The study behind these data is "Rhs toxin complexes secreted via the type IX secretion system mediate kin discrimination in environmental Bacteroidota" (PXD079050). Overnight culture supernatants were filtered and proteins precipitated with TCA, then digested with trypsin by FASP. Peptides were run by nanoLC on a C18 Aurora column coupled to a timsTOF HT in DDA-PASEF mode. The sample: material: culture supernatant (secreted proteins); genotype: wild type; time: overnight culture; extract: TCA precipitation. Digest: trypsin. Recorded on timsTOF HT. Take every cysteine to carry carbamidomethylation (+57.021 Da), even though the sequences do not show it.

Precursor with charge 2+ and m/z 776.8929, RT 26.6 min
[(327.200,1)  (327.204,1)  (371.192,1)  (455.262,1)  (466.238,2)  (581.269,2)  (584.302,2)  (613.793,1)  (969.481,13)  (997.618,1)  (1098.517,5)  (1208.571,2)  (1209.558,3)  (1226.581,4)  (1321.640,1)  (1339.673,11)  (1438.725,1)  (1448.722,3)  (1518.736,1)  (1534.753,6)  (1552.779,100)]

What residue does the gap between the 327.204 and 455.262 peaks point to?
For a gap of 128.058, the match is glutamine (Q), with residue mass 128.059.

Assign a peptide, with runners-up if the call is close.
NVLQEPYKDQYR
Estimated confidence: confident

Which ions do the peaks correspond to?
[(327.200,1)[?]  (327.204,1)[b3]  (371.192,1)[internal LQE]  (455.262,1)[b4]  (466.238,2)[y3]  (581.269,2)[y4]  (584.302,2)[b5]  (613.793,1)[y9^2+]  (969.481,13)[y7]  (997.618,1)[?]  (1098.517,5)[y8]  (1208.571,2)[y9-H2O]  (1209.558,3)[y9-NH3]  (1226.581,4)[y9]  (1321.640,1)[y10-H2O]  (1339.673,11)[y10]  (1438.725,1)[y11]  (1448.722,3)[?]  (1518.736,1)[?]  (1534.753,6)[?]  (1552.779,100)[precursor]]